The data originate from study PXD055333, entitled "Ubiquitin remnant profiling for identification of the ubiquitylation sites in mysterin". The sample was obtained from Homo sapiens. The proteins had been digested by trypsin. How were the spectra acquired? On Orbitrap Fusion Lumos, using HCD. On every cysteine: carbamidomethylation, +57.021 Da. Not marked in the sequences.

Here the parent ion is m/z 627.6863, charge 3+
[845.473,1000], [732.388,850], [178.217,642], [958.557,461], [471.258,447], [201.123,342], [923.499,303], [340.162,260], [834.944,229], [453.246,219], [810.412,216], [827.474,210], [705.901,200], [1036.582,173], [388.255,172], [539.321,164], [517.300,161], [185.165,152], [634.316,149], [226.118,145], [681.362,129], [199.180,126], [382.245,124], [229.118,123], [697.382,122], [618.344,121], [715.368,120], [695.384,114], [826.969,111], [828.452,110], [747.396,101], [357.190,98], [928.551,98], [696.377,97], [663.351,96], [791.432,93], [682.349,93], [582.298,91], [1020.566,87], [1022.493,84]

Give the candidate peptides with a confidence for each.
1) DLK(+114.04)PQNLLINTEGAIK (secure)

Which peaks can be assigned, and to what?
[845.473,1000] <y8>, [732.388,850] <y7>, [178.217,642] <unknown>, [958.557,461] <y9>, [471.258,447] <b3>, [201.123,342] <a2>, [923.499,303] <b7>, [340.162,260] <int(PQN)>, [834.944,229] <unknown>, [453.246,219] <b3-H2O>, [810.412,216] <b6>, [827.474,210] <y8-H2O>, [705.901,200] <y13(2+)>, [1036.582,173] <b8>, [388.255,172] <y4>, [539.321,164] <unknown>, [517.300,161] <y5>, [185.165,152] <unknown>, [634.316,149] <unknown>, [226.118,145] <int(PQ)>, [681.362,129] <unknown>, [199.180,126] <unknown>, [382.245,124] <unknown>, [229.118,123] <b2>, [697.382,122] <y13-NH3(2+)>, [618.344,121] <y6>, [715.368,120] <y7-NH3>, [695.384,114] <unknown>, [826.969,111] <y14(2+)>, [828.452,110] <y8-NH3>, [747.396,101] <b12(2+)>, [357.190,98] <unknown>, [928.551,98] <unknown>, [696.377,97] <b5>, [663.351,96] <unknown>, [791.432,93] <unknown>, [682.349,93] <unknown>, [582.298,91] <int(K(+114.04)PQN)>, [1020.566,87] <unknown>, [1022.493,84] <unknown>